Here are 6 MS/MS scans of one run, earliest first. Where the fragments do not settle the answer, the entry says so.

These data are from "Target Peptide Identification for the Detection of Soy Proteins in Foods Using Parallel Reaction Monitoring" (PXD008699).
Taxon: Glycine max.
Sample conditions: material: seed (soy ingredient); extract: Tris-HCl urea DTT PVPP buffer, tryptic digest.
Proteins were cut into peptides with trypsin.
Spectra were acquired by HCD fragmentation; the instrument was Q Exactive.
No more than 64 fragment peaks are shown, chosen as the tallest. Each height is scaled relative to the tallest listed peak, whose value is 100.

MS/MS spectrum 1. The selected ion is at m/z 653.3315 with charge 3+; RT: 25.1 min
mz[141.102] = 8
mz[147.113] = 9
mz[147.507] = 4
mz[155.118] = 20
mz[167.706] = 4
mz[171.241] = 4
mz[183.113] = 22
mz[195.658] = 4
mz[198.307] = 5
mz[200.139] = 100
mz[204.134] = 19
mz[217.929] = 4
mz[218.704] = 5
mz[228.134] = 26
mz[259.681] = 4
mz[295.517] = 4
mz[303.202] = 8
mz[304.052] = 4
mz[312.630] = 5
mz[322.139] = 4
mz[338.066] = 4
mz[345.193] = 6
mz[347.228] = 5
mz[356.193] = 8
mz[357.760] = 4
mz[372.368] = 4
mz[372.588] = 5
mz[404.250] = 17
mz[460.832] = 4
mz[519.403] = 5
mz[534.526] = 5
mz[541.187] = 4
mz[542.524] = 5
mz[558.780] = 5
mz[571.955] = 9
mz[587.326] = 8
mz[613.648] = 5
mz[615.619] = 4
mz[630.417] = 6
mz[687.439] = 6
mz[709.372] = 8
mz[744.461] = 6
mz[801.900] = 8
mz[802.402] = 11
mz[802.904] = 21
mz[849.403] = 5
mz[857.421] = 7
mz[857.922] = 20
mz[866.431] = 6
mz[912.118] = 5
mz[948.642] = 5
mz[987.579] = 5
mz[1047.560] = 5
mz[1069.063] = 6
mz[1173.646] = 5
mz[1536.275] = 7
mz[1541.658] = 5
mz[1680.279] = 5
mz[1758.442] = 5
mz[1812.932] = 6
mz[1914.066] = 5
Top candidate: NLQGENEGEDKGAIVTVK(cam) (0.40) / another sequence or form (0.60)
Peaks accounted for:
mz[141.102] = 8 ?
mz[147.113] = 9 ?
mz[147.507] = 4 ?
mz[155.118] = 20 ?
mz[167.706] = 4 ?
mz[171.241] = 4 ?
mz[183.113] = 22 ?
mz[195.658] = 4 ?
mz[198.307] = 5 ?
mz[200.139] = 100 a2
mz[204.134] = 19 y1
mz[217.929] = 4 ?
mz[218.704] = 5 ?
mz[228.134] = 26 b2
mz[259.681] = 4 ?
mz[295.517] = 4 ?
mz[303.202] = 8 y2
mz[304.052] = 4 ?
mz[312.630] = 5 ?
mz[322.139] = 4 ?
mz[338.066] = 4 ?
mz[345.193] = 6 ?
mz[347.228] = 5 ?
mz[356.193] = 8 b3
mz[357.760] = 4 ?
mz[372.368] = 4 ?
mz[372.588] = 5 ?
mz[404.250] = 17 y3
mz[460.832] = 4 ?
mz[519.403] = 5 ?
mz[534.526] = 5 ?
mz[541.187] = 4 ?
mz[542.524] = 5 ?
mz[558.780] = 5 ?
mz[571.955] = 9 ?
mz[587.326] = 8 y11 2+
mz[613.648] = 5 ?
mz[615.619] = 4 ?
mz[630.417] = 6 ?
mz[687.439] = 6 y6
mz[709.372] = 8 ?
mz[744.461] = 6 y7
mz[801.900] = 8 y15 2+
mz[802.402] = 11 y15 2+ iso1
mz[802.904] = 21 ?
mz[849.403] = 5 ?
mz[857.421] = 7 y16-NH3 2+
mz[857.922] = 20 ?
mz[866.431] = 6 ?
mz[912.118] = 5 ?
mz[948.642] = 5 ?
mz[987.579] = 5 y9
mz[1047.560] = 5 ?
mz[1069.063] = 6 ?
mz[1173.646] = 5 y11
mz[1536.275] = 7 ?
mz[1541.658] = 5 ?
mz[1680.279] = 5 ?
mz[1758.442] = 5 ?
mz[1812.932] = 6 ?
mz[1914.066] = 5 ?

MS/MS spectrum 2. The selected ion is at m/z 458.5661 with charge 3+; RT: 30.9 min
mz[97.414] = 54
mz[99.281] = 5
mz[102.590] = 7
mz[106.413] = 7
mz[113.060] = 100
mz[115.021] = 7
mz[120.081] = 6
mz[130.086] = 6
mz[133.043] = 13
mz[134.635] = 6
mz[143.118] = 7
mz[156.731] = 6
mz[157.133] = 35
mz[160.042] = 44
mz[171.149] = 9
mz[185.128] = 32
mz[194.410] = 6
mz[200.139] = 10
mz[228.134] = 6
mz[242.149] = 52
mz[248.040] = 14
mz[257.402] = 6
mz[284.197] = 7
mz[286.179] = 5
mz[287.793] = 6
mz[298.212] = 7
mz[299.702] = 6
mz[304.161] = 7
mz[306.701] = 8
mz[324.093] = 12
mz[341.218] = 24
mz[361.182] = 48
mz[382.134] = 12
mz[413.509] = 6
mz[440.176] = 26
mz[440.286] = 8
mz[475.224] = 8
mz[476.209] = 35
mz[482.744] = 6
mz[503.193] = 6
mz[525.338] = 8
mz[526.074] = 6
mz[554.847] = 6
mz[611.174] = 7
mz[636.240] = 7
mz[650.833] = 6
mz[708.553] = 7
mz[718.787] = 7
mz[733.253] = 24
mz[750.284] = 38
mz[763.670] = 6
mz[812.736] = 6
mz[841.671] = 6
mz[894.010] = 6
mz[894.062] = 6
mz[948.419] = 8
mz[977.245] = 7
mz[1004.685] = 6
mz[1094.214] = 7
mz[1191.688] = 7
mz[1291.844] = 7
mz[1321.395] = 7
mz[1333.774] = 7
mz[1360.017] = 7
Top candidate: ALIQVVNC(cam)N(deam)GER (0.99)
Chemical formula: C56H96N18O20S | Bonds covered: 9 of 11
Peaks accounted for:
mz[97.414] = 54 ?
mz[99.281] = 5 ?
mz[102.590] = 7 ?
mz[106.413] = 7 ?
mz[113.060] = 100 ?
mz[115.021] = 7 ?
mz[120.081] = 6 ?
mz[130.086] = 6 ?
mz[133.043] = 13 immonium C(cam)
mz[134.635] = 6 ?
mz[143.118] = 7 ?
mz[156.731] = 6 ?
mz[157.133] = 35 a2
mz[160.042] = 44 ?
mz[171.149] = 9 ?
mz[185.128] = 32 b2
mz[194.410] = 6 ?
mz[200.139] = 10 ?
mz[228.134] = 6 ?
mz[242.149] = 52 ?
mz[248.040] = 14 ?
mz[257.402] = 6 ?
mz[284.197] = 7 ?
mz[286.179] = 5 ?
mz[287.793] = 6 ?
mz[298.212] = 7 b3
mz[299.702] = 6 ?
mz[304.161] = 7 y2
mz[306.701] = 8 ?
mz[324.093] = 12 ?
mz[341.218] = 24 int. IQV
mz[361.182] = 48 y3
mz[382.134] = 12 ?
mz[413.509] = 6 ?
mz[440.176] = 26 ?
mz[440.286] = 8 int. IQVV
mz[475.224] = 8 ?
mz[476.209] = 35 y4
mz[482.744] = 6 ?
mz[503.193] = 6 ?
mz[525.338] = 8 b5
mz[526.074] = 6 ?
mz[554.847] = 6 ?
mz[611.174] = 7 ?
mz[636.240] = 7 y5
mz[650.833] = 6 ?
mz[708.553] = 7 ?
mz[718.787] = 7 ?
mz[733.253] = 24 y6-NH3
mz[750.284] = 38 y6
mz[763.670] = 6 ?
mz[812.736] = 6 ?
mz[841.671] = 6 ?
mz[894.010] = 6 ?
mz[894.062] = 6 ?
mz[948.419] = 8 y8
mz[977.245] = 7 ?
mz[1004.685] = 6 ?
mz[1094.214] = 7 ?
mz[1191.688] = 7 ?
mz[1291.844] = 7 ?
mz[1321.395] = 7 ?
mz[1333.774] = 7 ?
mz[1360.017] = 7 ?

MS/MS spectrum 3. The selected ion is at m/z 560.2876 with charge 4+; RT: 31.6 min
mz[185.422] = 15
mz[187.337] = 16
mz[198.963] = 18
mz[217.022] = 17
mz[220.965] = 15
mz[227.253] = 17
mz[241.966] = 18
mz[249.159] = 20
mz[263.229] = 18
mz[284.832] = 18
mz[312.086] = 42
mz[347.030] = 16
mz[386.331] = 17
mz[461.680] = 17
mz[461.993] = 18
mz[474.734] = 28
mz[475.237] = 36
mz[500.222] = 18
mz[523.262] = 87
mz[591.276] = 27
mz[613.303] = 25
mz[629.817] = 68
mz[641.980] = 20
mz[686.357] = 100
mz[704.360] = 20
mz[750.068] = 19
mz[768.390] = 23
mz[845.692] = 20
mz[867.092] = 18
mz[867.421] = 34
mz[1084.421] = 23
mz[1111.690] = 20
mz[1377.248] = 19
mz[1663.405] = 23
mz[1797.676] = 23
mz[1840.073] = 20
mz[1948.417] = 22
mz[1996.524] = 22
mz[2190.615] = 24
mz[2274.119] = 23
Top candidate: IPAGTTYYLVNPHDH(cam)QNLK (0.20) / IPAGTTYYLVNPH(cam)DHQNLK (0.15) / another sequence or form (0.65)
Positional isomers that this scan does not fully resolve.
Peaks accounted for (top candidate):
mz[185.422] = 15 ?
mz[187.337] = 16 ?
mz[198.963] = 18 ?
mz[217.022] = 17 ?
mz[220.965] = 15 ?
mz[227.253] = 17 ?
mz[241.966] = 18 ?
mz[249.159] = 20 ?
mz[263.229] = 18 ?
mz[284.832] = 18 ?
mz[312.086] = 42 ?
mz[347.030] = 16 ?
mz[386.331] = 17 ?
mz[461.680] = 17 ?
mz[461.993] = 18 ?
mz[474.734] = 28 y7 2+
mz[475.237] = 36 ?
mz[500.222] = 18 ?
mz[523.262] = 87 y8 2+
mz[591.276] = 27 int. PAGTTY
mz[613.303] = 25 ?
mz[629.817] = 68 y10 2+
mz[641.980] = 20 ?
mz[686.357] = 100 y11 2+
mz[704.360] = 20 b7
mz[750.068] = 19 ?
mz[768.390] = 23 ?
mz[845.692] = 20 ?
mz[867.092] = 18 ?
mz[867.421] = 34 b8
mz[1084.421] = 23 ?
mz[1111.690] = 20 ?
mz[1377.248] = 19 ?
mz[1663.405] = 23 ?
mz[1797.676] = 23 ?
mz[1840.073] = 20 ?
mz[1948.417] = 22 ?
mz[1996.524] = 22 ?
mz[2190.615] = 24 ?
mz[2274.119] = 23 ?

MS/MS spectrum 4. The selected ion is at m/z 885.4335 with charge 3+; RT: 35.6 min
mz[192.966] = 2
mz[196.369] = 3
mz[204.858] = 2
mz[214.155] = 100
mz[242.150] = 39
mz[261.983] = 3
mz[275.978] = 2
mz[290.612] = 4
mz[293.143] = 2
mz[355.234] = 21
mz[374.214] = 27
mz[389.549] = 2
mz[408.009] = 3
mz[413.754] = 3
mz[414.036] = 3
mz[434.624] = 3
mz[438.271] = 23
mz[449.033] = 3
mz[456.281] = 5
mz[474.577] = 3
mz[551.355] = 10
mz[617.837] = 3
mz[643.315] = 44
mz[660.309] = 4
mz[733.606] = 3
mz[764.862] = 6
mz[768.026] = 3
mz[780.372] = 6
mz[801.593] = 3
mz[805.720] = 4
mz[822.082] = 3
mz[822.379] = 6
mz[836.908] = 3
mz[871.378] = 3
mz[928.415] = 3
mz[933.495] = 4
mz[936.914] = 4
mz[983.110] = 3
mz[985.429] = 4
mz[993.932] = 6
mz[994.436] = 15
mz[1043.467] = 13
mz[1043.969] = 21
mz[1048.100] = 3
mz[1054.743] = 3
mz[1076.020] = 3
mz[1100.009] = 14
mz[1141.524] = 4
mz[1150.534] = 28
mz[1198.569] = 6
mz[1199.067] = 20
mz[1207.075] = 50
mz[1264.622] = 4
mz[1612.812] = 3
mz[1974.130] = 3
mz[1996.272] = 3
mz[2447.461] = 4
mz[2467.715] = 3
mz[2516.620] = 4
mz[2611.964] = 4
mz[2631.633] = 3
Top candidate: (cam)-AILTLVNNDDRDSYNLHPGDAQR (0.65) / another sequence or form (0.35)
Peaks accounted for:
mz[192.966] = 2 ?
mz[196.369] = 3 ?
mz[204.858] = 2 ?
mz[214.155] = 100 a2
mz[242.150] = 39 b2
mz[261.983] = 3 ?
mz[275.978] = 2 ?
mz[290.612] = 4 ?
mz[293.143] = 2 ?
mz[355.234] = 21 b3
mz[374.214] = 27 y3
mz[389.549] = 2 ?
mz[408.009] = 3 ?
mz[413.754] = 3 ?
mz[414.036] = 3 ?
mz[434.624] = 3 ?
mz[438.271] = 23 b4-H2O
mz[449.033] = 3 ?
mz[456.281] = 5 b4
mz[474.577] = 3 ?
mz[551.355] = 10 b5-H2O
mz[617.837] = 3 ?
mz[643.315] = 44 y6
mz[660.309] = 4 ?
mz[733.606] = 3 ?
mz[764.862] = 6 y13 2+
mz[768.026] = 3 ?
mz[780.372] = 6 y7
mz[801.593] = 3 ?
mz[805.720] = 4 ?
mz[822.082] = 3 ?
mz[822.379] = 6 y14 2+
mz[836.908] = 3 ?
mz[871.378] = 3 y15-NH3 2+
mz[928.415] = 3 ?
mz[933.495] = 4 ?
mz[936.914] = 4 y16 2+
mz[983.110] = 3 ?
mz[985.429] = 4 y17-NH3 2+
mz[993.932] = 6 y17 2+
mz[994.436] = 15 ?
mz[1043.467] = 13 y18 2+
mz[1043.969] = 21 y18 2+ iso1
mz[1048.100] = 3 ?
mz[1054.743] = 3 ?
mz[1076.020] = 3 ?
mz[1100.009] = 14 y19 2+
mz[1141.524] = 4 y20-H2O 2+
mz[1150.534] = 28 y20 2+
mz[1198.569] = 6 y21-NH3 2+
mz[1199.067] = 20 ?
mz[1207.075] = 50 y21 2+
mz[1264.622] = 4 ?
mz[1612.812] = 3 ?
mz[1974.130] = 3 ?
mz[1996.272] = 3 ?
mz[2447.461] = 4 ?
mz[2467.715] = 3 ?
mz[2516.620] = 4 ?
mz[2611.964] = 4 ?
mz[2631.633] = 3 ?

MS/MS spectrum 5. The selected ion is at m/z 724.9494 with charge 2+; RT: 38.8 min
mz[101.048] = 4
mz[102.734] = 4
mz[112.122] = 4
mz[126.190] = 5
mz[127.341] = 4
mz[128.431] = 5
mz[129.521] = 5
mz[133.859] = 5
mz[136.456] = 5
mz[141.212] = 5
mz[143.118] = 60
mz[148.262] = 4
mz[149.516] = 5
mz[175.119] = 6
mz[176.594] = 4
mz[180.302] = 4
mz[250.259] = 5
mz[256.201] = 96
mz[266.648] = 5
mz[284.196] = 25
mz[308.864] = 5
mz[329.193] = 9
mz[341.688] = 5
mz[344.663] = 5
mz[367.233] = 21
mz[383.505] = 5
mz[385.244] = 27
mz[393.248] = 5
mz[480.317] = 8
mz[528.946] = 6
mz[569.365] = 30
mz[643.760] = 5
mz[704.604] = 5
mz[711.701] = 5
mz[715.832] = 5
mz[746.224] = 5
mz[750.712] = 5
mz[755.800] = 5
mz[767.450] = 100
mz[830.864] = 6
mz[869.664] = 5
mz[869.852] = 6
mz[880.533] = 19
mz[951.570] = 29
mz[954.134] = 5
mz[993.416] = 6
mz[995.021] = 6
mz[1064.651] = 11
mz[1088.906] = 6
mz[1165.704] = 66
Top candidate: (cam)-LITLAIPVNKPGR (0.60) / another sequence or form (0.40)
Peaks accounted for:
mz[101.048] = 4 ?
mz[102.734] = 4 ?
mz[112.122] = 4 ?
mz[126.190] = 5 ?
mz[127.341] = 4 ?
mz[128.431] = 5 ?
mz[129.521] = 5 ?
mz[133.859] = 5 ?
mz[136.456] = 5 ?
mz[141.212] = 5 ?
mz[143.118] = 60 a1
mz[148.262] = 4 ?
mz[149.516] = 5 ?
mz[175.119] = 6 y1
mz[176.594] = 4 ?
mz[180.302] = 4 ?
mz[250.259] = 5 ?
mz[256.201] = 96 a2
mz[266.648] = 5 ?
mz[284.196] = 25 b2
mz[308.864] = 5 ?
mz[329.193] = 9 y3
mz[341.688] = 5 ?
mz[344.663] = 5 ?
mz[367.233] = 21 b3-H2O
mz[383.505] = 5 ?
mz[385.244] = 27 b3
mz[393.248] = 5 ?
mz[480.317] = 8 b4-H2O
mz[528.946] = 6 ?
mz[569.365] = 30 b5
mz[643.760] = 5 ?
mz[704.604] = 5 ?
mz[711.701] = 5 ?
mz[715.832] = 5 ?
mz[746.224] = 5 ?
mz[750.712] = 5 ?
mz[755.800] = 5 ?
mz[767.450] = 100 y7
mz[830.864] = 6 ?
mz[869.664] = 5 ?
mz[869.852] = 6 ?
mz[880.533] = 19 y8
mz[951.570] = 29 y9
mz[954.134] = 5 ?
mz[993.416] = 6 ?
mz[995.021] = 6 ?
mz[1064.651] = 11 y10
mz[1088.906] = 6 ?
mz[1165.704] = 66 y11

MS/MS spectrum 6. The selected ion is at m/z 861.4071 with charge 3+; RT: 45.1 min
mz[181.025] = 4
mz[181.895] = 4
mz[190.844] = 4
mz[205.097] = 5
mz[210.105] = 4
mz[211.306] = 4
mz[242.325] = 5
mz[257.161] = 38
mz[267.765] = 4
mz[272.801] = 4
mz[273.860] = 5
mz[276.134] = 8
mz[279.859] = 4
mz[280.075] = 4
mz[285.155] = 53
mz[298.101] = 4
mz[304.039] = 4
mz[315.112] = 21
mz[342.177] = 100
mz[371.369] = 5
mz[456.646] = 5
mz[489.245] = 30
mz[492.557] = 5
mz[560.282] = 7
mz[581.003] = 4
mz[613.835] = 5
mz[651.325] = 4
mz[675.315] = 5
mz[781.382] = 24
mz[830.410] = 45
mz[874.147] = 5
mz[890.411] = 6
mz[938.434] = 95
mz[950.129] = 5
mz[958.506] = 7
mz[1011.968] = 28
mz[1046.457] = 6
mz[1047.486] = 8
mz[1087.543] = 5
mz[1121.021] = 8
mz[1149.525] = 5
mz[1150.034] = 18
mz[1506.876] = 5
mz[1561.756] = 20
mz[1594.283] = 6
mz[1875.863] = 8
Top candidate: (carb)-GAIGFAFPGC(cam)PETFEKPQQQSSR (0.40) / another sequence or form (0.60)
Peaks accounted for:
mz[181.025] = 4 ?
mz[181.895] = 4 ?
mz[190.844] = 4 ?
mz[205.097] = 5 int. GF
mz[210.105] = 4 ?
mz[211.306] = 4 ?
mz[242.325] = 5 ?
mz[257.161] = 38 a3
mz[267.765] = 4 ?
mz[272.801] = 4 ?
mz[273.860] = 5 ?
mz[276.134] = 8 int. GFA
mz[279.859] = 4 ?
mz[280.075] = 4 ?
mz[285.155] = 53 b3
mz[298.101] = 4 ?
mz[304.039] = 4 ?
mz[315.112] = 21 int. PGC(cam)
mz[342.177] = 100 b4
mz[371.369] = 5 ?
mz[456.646] = 5 ?
mz[489.245] = 30 b5
mz[492.557] = 5 ?
mz[560.282] = 7 b6
mz[581.003] = 4 ?
mz[613.835] = 5 ?
mz[651.325] = 4 ?
mz[675.315] = 5 ?
mz[781.382] = 24 y13 2+
mz[830.410] = 45 y7
mz[874.147] = 5 ?
mz[890.411] = 6 ?
mz[938.434] = 95 y16 2+
mz[950.129] = 5 ?
mz[958.506] = 7 y8
mz[1011.968] = 28 y17 2+
mz[1046.457] = 6 ?
mz[1047.486] = 8 y18 2+
mz[1087.543] = 5 y9
mz[1121.021] = 8 y19 2+
mz[1149.525] = 5 y20 2+
mz[1150.034] = 18 ?
mz[1506.876] = 5 ?
mz[1561.756] = 20 y13
mz[1594.283] = 6 ?
mz[1875.863] = 8 y16